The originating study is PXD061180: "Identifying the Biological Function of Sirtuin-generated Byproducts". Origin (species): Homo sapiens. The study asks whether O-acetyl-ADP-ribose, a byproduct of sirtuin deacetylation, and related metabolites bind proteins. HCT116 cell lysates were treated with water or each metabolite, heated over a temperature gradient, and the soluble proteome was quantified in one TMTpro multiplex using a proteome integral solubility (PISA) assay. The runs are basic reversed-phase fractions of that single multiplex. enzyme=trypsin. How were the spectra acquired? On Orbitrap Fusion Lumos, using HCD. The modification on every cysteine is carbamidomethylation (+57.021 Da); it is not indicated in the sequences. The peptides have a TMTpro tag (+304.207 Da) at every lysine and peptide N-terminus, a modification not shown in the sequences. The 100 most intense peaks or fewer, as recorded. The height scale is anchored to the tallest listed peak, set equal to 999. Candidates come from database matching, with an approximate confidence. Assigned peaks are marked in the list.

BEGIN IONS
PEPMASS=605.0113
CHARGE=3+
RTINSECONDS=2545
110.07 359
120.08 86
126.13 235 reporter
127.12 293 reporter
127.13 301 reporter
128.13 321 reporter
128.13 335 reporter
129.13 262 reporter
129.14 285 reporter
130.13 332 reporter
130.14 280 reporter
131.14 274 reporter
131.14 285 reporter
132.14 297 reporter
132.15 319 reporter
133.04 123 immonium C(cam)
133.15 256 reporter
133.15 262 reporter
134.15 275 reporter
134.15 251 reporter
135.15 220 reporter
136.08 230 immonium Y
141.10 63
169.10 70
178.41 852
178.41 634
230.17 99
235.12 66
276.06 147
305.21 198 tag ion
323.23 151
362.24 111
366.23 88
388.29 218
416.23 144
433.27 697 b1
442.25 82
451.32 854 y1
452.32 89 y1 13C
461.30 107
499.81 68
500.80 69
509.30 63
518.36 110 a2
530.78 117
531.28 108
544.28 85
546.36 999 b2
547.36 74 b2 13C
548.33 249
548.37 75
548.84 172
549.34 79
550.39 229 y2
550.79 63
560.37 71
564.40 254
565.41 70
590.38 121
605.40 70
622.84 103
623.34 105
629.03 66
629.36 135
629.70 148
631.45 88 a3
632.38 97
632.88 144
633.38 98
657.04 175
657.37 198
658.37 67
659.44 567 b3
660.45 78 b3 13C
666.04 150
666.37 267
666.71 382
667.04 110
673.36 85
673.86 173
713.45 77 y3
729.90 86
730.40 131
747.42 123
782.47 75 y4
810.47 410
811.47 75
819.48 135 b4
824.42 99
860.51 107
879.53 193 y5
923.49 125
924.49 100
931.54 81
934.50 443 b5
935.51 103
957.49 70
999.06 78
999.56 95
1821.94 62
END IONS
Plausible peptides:
* QLICDPS[-18.0106]YVK | 90%
Mods: dehydration on S7 | Chemical formula: C70[13C]14H135N15[15N]4O22S | Precursor error: +1.1 ppm | Matched intensity: 53% | Bond coverage: 9 of 9 | Neutral mass: 1812.012 Da